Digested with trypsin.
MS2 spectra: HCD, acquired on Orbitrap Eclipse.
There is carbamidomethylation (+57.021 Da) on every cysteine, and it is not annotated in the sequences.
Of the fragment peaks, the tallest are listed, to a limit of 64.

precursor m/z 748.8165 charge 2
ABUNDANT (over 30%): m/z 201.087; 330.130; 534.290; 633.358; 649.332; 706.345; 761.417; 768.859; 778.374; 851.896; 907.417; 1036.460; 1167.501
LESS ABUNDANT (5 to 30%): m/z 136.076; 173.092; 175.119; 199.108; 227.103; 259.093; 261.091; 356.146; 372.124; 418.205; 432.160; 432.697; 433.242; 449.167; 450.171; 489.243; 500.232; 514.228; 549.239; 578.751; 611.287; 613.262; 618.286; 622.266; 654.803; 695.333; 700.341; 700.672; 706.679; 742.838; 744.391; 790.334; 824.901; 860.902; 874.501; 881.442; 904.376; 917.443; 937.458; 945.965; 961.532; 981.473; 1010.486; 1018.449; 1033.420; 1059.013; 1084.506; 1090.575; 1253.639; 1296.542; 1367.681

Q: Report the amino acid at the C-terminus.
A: R = arginine.

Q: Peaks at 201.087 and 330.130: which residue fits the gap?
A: gap=129.043; residue=glutamate (E); residue mass=129.043

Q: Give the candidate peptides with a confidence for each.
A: AEEMEEEPFTER (confidence 0.99)

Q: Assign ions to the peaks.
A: 175.12 [y1], 649.33 [y5], 778.37 [y6], 907.42 [y7], 1036.46 [y8], 1167.50 [y9], 1296.54 [y10], 201.09 [b2], 330.13 [b3], 1018.45 [y8-H2O], 173.09 [a2], 356.15 [internal EEP]
Apparently also in the isolation window: GAPEELSGHNYESLQVTSAQK (3+, m/z 749.03): 433.24 [y4], 534.29 [y5], 633.36 [y6], 761.42 [y7], 874.50 [y8], 961.53 [y9], 1090.58 [y10], 1253.64 [y11], 1367.68 [y12]